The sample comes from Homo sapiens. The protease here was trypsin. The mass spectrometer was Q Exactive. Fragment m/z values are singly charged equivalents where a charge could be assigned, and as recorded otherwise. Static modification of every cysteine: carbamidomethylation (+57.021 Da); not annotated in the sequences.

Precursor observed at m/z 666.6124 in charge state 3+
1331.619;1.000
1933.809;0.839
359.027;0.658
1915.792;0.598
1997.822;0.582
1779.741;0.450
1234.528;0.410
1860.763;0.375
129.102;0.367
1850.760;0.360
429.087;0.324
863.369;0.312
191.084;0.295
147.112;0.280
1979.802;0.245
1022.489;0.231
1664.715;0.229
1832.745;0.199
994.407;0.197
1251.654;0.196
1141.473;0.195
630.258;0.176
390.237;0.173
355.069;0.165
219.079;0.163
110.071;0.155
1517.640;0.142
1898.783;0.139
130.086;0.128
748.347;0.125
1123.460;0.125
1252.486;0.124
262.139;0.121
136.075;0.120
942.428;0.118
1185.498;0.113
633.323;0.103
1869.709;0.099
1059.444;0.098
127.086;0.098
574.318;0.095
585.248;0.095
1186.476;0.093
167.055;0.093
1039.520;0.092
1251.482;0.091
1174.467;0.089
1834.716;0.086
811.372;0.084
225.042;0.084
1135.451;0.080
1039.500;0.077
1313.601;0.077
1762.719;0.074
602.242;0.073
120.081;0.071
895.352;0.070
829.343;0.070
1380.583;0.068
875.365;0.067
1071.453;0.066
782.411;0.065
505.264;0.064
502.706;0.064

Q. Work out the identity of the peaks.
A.
- y1+ +K, 147.112
- y2+ +D, 262.139
- y3+ +K, 390.237
- y4+ +D, 505.264
- y5+ +Q, 633.323
- y6+ +D, 748.347
- y7+ +D, 863.369
- y8+ +M, 994.407
- y9+ +E, 1123.460
- y10+ +E, 1252.486
- y11+ +K, 1380.583
- y12+ +H, 1517.640
- y13+ +F, 1664.715
- y14+ +D, 1779.741
- y15+ +A, 1850.760
- b2+ +M(ox)A, 219.079
- b7+, 875.365
- b8++ +E, 502.706
- b9+ +M, 1135.451
- y1-H2O+, 129.102
- y1-NH3+, 130.086
- y14-NH3+, 1762.719
- y15-H2O+, 1832.745
- b7-CH4SO+, 811.372
- b9-CH4SO+, 1071.453
- b10-CH4SO+, 1186.476
- b15-NH3+, 1834.716
- a2+, 191.084
- precursor+, 1997.822
- Imm-H, 110.071
- Imm-F, 120.081

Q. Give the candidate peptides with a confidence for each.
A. M(ox)ADFHKEEMDDQDKDK (prob. 99%)

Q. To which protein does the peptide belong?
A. Thyroid hormone receptor-associated protein 3 (THRAP3, Q9Y2W1), residues 422 to 437.

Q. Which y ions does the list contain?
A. y1, y2, y3, y4, y5, y6, y7, y8, y9, y10, y11, y12, y13, y14 and y15.